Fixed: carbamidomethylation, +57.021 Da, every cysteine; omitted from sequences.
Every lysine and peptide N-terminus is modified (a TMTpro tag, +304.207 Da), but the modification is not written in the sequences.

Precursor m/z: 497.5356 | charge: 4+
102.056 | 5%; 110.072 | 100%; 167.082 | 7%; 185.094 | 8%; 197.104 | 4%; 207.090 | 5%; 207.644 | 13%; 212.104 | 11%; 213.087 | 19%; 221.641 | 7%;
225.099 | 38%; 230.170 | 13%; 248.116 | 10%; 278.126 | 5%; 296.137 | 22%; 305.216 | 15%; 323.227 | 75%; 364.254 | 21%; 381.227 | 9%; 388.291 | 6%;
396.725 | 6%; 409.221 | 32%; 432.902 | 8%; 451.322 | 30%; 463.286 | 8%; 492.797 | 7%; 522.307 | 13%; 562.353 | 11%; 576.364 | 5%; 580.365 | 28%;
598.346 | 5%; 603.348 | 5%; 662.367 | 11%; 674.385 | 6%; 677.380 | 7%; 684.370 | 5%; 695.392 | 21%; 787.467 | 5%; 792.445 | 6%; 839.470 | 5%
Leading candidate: HSAILASPNPDEK (0.99)
PTMs: only the fixed ones
Formula: C75[13C]14H145N19[15N]4O27
Theoretical neutral mass: 1986.1031 Da
Intensity explained: 40%
Backbone bonds with an ion: 6 of 12
Protein match: Syntaxin-1A (Stx1a, O35526)
Position in protein: 58-70
Taxon: Mus musculus
Neutral mass: 1986.113 Da
Order not fixed by the main ion series: S2-S7, P8-N9
Peaks accounted for: 102.056 [immonium E], 110.072 [immonium H], 221.641 [b1++], 305.216 [tag ion], 396.725 [y4++], 451.322 [y1], 492.797 [b7++], 562.353 [y2-H2O], 580.365 [y2], 598.346 [b9++], 677.380 [y3-H2O], 695.392 [y3], 792.445 [y4]

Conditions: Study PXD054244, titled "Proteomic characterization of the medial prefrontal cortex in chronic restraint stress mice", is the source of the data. The sample material stems from Mus musculus. Experimental condition: material: medial prefrontal cortex. Digestion enzyme: trypsin. The measurements were made on Orbitrap Fusion Lumos.